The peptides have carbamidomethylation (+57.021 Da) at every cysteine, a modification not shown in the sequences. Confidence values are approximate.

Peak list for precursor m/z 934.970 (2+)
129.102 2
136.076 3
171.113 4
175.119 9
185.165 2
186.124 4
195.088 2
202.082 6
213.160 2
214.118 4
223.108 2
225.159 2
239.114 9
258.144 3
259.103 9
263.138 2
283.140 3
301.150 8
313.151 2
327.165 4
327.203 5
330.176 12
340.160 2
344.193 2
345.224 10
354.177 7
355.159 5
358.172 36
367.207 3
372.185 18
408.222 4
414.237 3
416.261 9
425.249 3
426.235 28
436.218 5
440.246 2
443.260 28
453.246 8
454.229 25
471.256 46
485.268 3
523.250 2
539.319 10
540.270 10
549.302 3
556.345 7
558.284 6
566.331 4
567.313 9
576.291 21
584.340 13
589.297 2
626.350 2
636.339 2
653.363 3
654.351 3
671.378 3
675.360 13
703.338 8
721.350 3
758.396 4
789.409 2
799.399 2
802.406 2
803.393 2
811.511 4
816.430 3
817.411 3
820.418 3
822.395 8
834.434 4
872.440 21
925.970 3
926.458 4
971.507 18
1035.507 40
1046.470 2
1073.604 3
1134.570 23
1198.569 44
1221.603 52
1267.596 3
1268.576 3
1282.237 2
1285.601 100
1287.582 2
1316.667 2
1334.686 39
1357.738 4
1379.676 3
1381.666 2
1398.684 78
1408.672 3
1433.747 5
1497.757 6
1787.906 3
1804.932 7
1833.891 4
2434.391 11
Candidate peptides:
1. IGSNVLSYVNM(+15.99)VCAGLR: near certain
Mods: oxidation on M11; Precursor neutral mass: 1867.925 Da; Residues the ladder does not order: I1-G2, V9-N10, G15-L16
Ions assigned:
175.119 y1
345.224 y3
416.261 y4
576.291 y5
675.360 y6
822.395 y7
1035.507 y9
1198.569 y10
1285.601 y11
1398.684 y12
1497.757 y13
171.113 b2
258.144 b3
372.185 b4
471.256 b5
584.340 b6
671.378 b7
834.434 b8
758.396 y7-CH4SO
872.440 y8-CH4SO
971.507 y9-CH4SO
1134.570 y10-CH4SO
1221.603 y11-CH4SO
1267.596 y11-H2O
1268.576 y11-NH3
1334.686 y12-CH4SO
1381.666 y12-NH3
1433.747 y13-CH4SO
354.177 b4-H2O
355.159 b4-NH3
453.246 b5-H2O
454.229 b5-NH3
566.331 b6-H2O
567.313 b6-NH3
653.363 b7-H2O
654.351 b7-NH3
816.430 b8-H2O
817.411 b8-NH3
344.193 a4
443.260 a5
556.345 a6
925.970 precursor-H2O++
926.458 precursor-NH3++
185.165 internal VL-CO
186.124 internal NV-CO
202.082 internal SN
213.160 internal VL
214.118 internal NV
259.103 internal GSN
263.138 internal YV
283.140 internal SNV-H2O
301.150 internal SNV
327.203 internal NVL
358.172 internal GSNV
414.237 internal SNVL
136.076 imm. Y

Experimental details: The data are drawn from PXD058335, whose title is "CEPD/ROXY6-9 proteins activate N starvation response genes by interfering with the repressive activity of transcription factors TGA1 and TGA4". Organism(s): Arabidopsis thaliana. Experimental condition: strain: Col-0; material: root; treatment: biotin 150 µM, 1 h; extract: streptavidin pull-down of biotinylated proteins. The digestion used trypsin. Run on Q Exactive HF. Processing: isotope clusters collapsed and converted to charge 1; other peaks left as measured.